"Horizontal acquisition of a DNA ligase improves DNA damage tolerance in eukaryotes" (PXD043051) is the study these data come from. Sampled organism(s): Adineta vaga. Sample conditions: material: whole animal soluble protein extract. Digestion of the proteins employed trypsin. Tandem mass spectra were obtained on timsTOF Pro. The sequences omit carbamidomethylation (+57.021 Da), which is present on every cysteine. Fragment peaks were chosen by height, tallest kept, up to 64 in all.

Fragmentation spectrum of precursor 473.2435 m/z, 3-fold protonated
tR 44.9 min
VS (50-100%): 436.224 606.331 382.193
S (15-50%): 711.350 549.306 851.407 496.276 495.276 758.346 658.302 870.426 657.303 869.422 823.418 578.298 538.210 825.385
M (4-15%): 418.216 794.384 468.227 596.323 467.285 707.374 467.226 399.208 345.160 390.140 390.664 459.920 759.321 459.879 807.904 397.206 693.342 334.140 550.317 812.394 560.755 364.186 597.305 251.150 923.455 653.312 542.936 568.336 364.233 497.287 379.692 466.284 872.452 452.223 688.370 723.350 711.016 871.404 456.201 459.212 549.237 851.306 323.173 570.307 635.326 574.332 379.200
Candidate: MIHITDTGIGMTK (toss-up); alternatively MLHITDTGIGMTK (toss-up)
Neutral mass: 1416.709 Da
Identified fragments under the best match: y4 436.22, y6 606.33, b3 382.19, b6 711.35, y5 549.31, b8-H2O 851.41, b4 495.28, b8 869.42, y11-H2O++ 578.30, y4-H2O 418.22, b7-H2O 794.38, b5 596.32, y7 707.37, int(HITD) 467.23, b6-H2O 693.34, b7 812.39, b3-H2O 364.19, int(IH) 251.15, y9 923.46, int(IHI) 364.23, y12-NH3++ 635.33, y3 379.20